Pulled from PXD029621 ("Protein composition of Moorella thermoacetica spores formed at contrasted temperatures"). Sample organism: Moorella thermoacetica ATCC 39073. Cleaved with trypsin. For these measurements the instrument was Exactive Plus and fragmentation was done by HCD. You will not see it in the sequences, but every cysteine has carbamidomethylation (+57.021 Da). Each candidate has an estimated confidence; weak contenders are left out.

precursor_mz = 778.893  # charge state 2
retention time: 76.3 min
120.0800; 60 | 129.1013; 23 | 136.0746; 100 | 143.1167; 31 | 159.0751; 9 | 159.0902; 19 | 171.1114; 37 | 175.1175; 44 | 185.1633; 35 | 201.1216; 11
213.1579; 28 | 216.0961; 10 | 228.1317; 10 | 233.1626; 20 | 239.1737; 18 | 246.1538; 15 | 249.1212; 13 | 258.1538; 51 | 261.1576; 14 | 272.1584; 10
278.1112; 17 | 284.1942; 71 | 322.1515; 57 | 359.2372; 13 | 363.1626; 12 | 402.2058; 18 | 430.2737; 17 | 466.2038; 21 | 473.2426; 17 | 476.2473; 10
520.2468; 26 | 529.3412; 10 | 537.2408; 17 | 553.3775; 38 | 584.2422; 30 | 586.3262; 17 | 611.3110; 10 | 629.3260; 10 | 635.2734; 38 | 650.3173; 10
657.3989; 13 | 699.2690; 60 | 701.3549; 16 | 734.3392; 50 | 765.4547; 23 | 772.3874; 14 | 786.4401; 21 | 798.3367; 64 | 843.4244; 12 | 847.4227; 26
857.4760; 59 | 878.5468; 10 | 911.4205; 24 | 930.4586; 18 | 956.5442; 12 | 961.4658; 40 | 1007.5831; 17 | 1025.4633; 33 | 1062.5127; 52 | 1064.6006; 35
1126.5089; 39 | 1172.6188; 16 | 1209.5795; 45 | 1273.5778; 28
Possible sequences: {"GLIFTNLVDFDM(ox)R": "99%"}
Modified residues: oxidation on M12
Intensity explained: 54%
Bond coverage: 10 of 12
Precursor neutral mass: 1555.771 Da
Residues the ladder does not order: G1-L2, F10-D11
Ion assignments: 284.1942 = b3; 798.3367 = y6; 120.0800 = imm(F); 699.2690 = y5; 322.1515 = y2; 1062.5127 = y9-CH4SO; 258.1538 = y2-CH4SO; 734.3392 = y6-CH4SO; 1209.5795 = y10-CH4SO; 175.1175 = y1; 961.4658 = y8-CH4SO; 1126.5089 = y9; 635.2734 = y5-CH4SO; 171.1114 = b2; 1025.4633 = y8; 143.1167 = a2; 584.2422 = y4; 1273.5778 = y10; 847.4227 = y7-CH4SO; 520.2468 = y4-CH4SO; 911.4205 = y7; 363.1626 = FTN internal; 629.3260 = b6-NH3; 476.2473 = IFTN internal